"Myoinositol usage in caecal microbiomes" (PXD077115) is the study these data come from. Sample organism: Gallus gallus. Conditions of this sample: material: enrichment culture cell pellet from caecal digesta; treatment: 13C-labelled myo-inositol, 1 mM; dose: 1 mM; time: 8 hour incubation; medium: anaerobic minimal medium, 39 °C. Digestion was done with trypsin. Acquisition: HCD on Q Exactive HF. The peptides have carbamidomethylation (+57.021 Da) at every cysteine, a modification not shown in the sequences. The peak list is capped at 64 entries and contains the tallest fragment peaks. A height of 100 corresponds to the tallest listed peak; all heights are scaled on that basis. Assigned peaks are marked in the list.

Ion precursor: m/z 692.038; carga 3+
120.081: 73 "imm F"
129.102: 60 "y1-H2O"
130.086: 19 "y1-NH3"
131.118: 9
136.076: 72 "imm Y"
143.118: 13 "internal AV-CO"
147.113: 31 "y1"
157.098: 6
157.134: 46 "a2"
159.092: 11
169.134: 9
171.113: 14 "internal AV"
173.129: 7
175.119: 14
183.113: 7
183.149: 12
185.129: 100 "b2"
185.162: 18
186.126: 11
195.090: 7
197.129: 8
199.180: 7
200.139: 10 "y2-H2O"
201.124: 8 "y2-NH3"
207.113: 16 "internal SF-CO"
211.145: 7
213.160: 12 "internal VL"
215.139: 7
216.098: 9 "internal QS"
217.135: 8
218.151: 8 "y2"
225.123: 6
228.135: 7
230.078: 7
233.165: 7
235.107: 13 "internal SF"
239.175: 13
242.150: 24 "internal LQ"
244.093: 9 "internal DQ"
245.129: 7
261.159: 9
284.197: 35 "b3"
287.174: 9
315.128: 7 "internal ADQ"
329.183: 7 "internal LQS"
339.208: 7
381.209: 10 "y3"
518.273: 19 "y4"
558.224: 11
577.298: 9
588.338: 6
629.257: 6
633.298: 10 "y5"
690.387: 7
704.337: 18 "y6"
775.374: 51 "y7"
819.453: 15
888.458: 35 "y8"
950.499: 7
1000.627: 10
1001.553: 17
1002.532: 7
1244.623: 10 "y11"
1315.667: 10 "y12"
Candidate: IAVLQSFADQLIAADHYAK [secure]
Elemental formula: C95H148N24O28 | Calculated monoisotopic mass: 2073.0895 Da | Bonds covered: 12 of 18 | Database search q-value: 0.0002 | Source protein: Spectrin alpha chain, non-erythrocytic 1 (SPTAN1, P07751) | Location: 1501-1519 | Organism: Gallus gallus | Stretches of unproven order: I1-A2, L4-F7, D9-L11